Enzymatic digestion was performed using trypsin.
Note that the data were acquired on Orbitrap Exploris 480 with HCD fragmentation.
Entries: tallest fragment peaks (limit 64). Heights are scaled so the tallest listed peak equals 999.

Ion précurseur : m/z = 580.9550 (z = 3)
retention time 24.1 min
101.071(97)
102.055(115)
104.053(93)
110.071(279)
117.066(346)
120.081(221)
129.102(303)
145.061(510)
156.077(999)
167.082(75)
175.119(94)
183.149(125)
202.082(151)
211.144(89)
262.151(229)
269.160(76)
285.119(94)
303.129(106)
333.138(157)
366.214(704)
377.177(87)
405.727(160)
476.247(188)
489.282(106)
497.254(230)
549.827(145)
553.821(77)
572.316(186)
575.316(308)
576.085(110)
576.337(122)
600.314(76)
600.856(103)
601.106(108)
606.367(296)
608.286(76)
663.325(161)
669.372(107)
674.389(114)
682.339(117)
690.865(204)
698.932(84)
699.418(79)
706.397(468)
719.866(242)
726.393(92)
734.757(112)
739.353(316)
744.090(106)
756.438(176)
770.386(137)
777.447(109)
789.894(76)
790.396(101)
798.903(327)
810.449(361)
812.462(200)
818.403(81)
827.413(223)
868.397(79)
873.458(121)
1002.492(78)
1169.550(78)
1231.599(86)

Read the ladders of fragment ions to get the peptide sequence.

Taking the precursor at m/z 580.9550 with its charge of 3+, we get a neutral mass of 1739.843 Da.

Here is the y series, read from the C-terminus and starting from water plus a proton (19.018):
y1 156.077: +137.059 = H
y2 269.160: +113.083 = L/I
y3 366.214: +97.054 = P
y4 497.254: +131.040 = M
y6 682.339: +185.085 = tentatively A + N, or G + Q, order unknown
y7 739.353: +57.014 = G
y8 868.397: +129.044 = E
y 1169.550: +301.153 = an unresolved gap
Subtract the last y ion from the whole peptide (MH+): 571.30 = an unresolved gap

b series from the N-terminal end, starting value H+ (1.007):
b2 145.061: +144.054 = tentatively G + S, order unknown
b3 202.082: +57.021 = G
b4 303.129: +101.047 = T
b6 572.316: +269.187 = tentatively L/I + R, order unknown
b7 669.372: +97.056 = P
b8 726.393: +57.021 = G
b9 873.458: +147.065 = F
b10 1002.492: +129.034 = E

Reading, N- to C-terminus: <144.054>GT<269.187>PGFEG<185.085>MPLH (unresolved stretches are given as masses). Mass does not tell L from I, so L stands for either.

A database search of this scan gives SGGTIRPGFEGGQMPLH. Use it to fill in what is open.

- SG: calculated 144.053, observed 144.054
- IR: calculated 269.185, observed 269.187
- GQ: calculated 185.080, observed 185.085
The peptide's calculated mass is 1739.841 Da.

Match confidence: secure, 99%
Assignments:
- y1, 156.077
- y3, 366.214
- b2, 145.061
- a2, 117.066
- y15++, 798.903
- y7, 739.353
- imm(H), 110.071
- y13++, 719.866
- y4, 497.254
- y16++, 827.413
- imm(F), 120.081
- b6, 572.316
- y12++, 663.325
- b3, 202.082
- y14++, 770.386
- int(PL-CO), 183.149
- b9, 873.458
- y6, 682.339
- imm(E), 102.055
- b7, 669.372
- b4, 303.129
- y15-NH3++, 790.396
- imm(Q), 101.071
- b4-H2O, 285.119
- imm(M), 104.053
- b8, 726.393
- int(PL), 211.144
- y16-H2O++, 818.403
- y8, 868.397
- b10, 1002.492
- y11, 1169.550
- y15-H2O++, 789.894
- y2, 269.160
- y5-NH3, 608.286